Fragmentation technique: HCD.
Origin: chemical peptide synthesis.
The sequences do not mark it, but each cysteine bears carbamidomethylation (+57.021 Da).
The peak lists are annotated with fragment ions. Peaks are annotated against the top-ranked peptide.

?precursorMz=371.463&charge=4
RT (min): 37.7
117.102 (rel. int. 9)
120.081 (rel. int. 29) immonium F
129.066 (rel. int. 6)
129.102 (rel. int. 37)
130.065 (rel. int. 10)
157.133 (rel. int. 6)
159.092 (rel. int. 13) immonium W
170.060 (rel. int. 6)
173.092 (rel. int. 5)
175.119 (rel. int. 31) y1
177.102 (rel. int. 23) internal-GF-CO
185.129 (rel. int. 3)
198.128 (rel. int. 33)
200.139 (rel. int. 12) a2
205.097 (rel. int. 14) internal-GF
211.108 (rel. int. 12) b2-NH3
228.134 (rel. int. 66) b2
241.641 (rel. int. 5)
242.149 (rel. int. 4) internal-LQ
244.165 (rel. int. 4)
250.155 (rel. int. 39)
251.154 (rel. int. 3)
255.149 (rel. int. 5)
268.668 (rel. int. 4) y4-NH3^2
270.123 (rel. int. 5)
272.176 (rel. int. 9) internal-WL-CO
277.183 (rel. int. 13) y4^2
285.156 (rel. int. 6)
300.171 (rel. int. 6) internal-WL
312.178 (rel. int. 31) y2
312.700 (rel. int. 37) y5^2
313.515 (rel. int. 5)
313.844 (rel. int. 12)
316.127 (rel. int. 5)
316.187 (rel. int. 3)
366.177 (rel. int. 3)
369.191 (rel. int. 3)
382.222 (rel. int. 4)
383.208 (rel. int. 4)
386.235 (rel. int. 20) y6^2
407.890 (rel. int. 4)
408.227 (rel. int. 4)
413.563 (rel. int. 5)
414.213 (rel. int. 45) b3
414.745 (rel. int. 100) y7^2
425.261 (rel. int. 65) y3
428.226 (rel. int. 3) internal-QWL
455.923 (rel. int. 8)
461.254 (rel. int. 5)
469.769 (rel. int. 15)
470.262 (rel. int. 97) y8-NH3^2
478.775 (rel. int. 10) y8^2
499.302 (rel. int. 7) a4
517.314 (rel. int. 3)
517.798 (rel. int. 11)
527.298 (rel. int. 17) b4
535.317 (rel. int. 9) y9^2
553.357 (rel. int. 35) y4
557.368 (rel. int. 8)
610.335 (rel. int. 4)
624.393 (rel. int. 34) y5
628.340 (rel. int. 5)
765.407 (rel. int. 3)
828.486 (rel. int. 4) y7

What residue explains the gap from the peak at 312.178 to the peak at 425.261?
The residue matching the gap of 113.083 is leucine or isoleucine (L/I), residue mass 113.084.

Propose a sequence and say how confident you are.
VQWLQGFAKLHR, confident

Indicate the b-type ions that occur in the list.
b2, b3 and b4.

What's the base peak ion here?
At m/z 414.745 the ion is y7^2, which denotes the last 7 residues (GFAKLHR), charge 2+.

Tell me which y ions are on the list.
y1, y2, y3, y4, y5, y6, y7, y8 and y9.